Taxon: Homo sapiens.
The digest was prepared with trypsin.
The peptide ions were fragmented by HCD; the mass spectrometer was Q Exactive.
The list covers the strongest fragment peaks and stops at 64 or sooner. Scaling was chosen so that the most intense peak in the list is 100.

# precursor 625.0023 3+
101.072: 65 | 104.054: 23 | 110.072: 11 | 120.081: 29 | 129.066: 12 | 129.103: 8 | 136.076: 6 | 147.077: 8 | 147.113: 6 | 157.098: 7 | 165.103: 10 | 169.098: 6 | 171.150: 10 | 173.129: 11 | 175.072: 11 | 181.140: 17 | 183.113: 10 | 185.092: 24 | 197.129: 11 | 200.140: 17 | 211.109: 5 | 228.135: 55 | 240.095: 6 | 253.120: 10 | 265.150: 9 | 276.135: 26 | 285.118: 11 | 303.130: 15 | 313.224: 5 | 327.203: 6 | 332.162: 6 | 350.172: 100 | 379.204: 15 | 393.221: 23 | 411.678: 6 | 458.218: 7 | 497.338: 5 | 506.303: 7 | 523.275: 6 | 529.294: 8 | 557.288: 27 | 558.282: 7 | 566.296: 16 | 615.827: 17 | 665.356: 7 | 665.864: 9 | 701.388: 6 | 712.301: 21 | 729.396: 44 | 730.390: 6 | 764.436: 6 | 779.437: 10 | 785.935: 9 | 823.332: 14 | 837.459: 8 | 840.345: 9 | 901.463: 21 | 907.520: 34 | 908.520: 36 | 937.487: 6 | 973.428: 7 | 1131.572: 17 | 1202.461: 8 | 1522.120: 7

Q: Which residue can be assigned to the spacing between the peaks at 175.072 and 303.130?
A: A residue mass of 128.059, that of glutamine (Q), matches the observed gap of 128.058.

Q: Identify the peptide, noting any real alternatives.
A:
1. SSQIGAVVSHQSSVIPDR(+6.02) - confident

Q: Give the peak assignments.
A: 101.07 -> immonium Q, 228.14 -> int. GAV, 729.40 -> y14++, 557.29 -> y10-H2O++, 393.22 -> y3, 1131.57 -> y10, 615.83 -> y11++, 181.14 -> y1, 566.30 -> y10++, 303.13 -> b3, 285.12 -> b3-H2O, 110.07 -> immonium H, 175.07 -> b2, 779.44 -> y7, 785.94 -> y15++, 147.08 -> a2, 665.36 -> y12++, 506.30 -> y4, 327.20 -> int. GAVV

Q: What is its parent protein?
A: Pyridoxine-5'-phosphate oxidase (PNPO, Q9NVS9), residues 164 to 181.

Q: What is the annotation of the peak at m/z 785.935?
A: Peak m/z 785.935 -> y15++: the last 15 residues (IGAVVSHQSSVIPDR), charge 2+.

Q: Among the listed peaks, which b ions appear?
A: b2 and b3.